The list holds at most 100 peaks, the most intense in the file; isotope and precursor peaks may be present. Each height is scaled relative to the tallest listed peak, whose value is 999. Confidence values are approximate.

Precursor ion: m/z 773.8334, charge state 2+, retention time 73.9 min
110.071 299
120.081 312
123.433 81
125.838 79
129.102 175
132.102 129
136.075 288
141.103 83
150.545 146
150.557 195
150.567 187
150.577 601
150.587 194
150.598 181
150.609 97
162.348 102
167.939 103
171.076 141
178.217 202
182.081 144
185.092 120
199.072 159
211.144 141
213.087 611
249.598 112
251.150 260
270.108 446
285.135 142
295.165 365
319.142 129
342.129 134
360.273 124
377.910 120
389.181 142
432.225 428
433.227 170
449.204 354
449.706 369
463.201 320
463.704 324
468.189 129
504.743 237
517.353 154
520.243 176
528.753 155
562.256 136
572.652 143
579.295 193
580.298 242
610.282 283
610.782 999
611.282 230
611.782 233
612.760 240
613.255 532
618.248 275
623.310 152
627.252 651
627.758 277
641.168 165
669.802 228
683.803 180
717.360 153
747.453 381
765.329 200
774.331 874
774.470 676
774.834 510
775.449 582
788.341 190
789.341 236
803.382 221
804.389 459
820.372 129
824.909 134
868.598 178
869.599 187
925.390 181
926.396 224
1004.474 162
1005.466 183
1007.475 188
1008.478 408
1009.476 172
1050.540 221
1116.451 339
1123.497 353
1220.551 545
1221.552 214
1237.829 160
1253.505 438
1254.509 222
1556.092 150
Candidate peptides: {"[-17.0265]-QSEPDGFSHFHLY": 0.99}
Calculated mass: 1545.6525 Da
Share of listed intensity explained: 15%
Bonds covered: 8 of 12
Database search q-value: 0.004
Order taken from the database: Q1-S2, P4-D5, G6-F7, S8-H9
What each peak is: imm(H) at 110.07, imm(F) at 120.08, imm(Y) at 136.08, a2 at 171.08, y1 at 182.08, b2 at 199.07, y2 at 295.17, y3 at 432.23, y3 M+1 at 433.23, y4 at 579.30, y10++ at 610.28, b11-NH3++ at 618.25, precursor-NH3++ at 765.33, y6 at 803.38, y8 at 1007.48

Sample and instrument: Sample from Homo sapiens. Sample conditions: extract: HLA-I bound peptides (immunoprecipitation). These are peptides measured without any protease digest. The mass spectrometer used was Orbitrap Fusion Lumos, with HCD as the fragmentation method.